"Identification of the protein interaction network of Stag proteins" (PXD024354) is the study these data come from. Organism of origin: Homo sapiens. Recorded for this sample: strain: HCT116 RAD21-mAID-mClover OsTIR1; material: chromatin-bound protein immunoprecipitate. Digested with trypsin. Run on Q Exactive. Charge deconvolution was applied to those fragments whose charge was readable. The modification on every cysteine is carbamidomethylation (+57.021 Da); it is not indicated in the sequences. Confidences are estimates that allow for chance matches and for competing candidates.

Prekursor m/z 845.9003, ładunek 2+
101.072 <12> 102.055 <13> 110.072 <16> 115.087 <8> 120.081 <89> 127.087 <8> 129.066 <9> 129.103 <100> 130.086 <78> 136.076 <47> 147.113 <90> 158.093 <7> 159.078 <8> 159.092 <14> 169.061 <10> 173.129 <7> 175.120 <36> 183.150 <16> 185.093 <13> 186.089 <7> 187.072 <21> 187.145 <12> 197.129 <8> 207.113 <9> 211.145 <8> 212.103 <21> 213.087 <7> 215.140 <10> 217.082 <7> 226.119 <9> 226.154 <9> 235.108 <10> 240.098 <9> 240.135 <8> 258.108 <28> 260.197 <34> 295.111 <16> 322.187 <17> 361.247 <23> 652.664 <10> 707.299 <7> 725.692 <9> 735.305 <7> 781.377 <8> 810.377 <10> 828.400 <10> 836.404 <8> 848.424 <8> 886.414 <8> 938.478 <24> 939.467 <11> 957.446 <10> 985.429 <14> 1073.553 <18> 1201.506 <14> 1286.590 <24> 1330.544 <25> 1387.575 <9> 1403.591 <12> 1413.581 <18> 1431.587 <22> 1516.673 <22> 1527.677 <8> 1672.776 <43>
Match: EGAFSNFPISEETIK plus a sodium ion in place of a proton (+21.982 Da), site not determined (prob. 0.90)
Interpreted peaks: 129.103: y(1)-18; 147.113: y(1); 120.081: immonium F; 130.086: y(1)-17; 260.197: y(2); 258.108: b(3); 1330.544: b(12); 938.478: y(8); 361.247: y(3); 1431.587: b(13); 187.072: b(2); 1413.581: b(13)-18; 183.150: PI-28 internal; 1201.506: b(11); 102.055: a(1); 101.072: GA-28 internal; 187.145: TI-28 internal; 169.061: b(2)-18; 215.140: TI internal; 235.108: FS internal; 207.113: FS-28 internal; 240.098: b(3)-18; 129.066: GA internal; 159.078: a(2); 211.145: PI internal; 197.129: TI-18 internal; 781.377: y(14)(2+); 1527.677: b(14)-17; 735.305: b(7)-18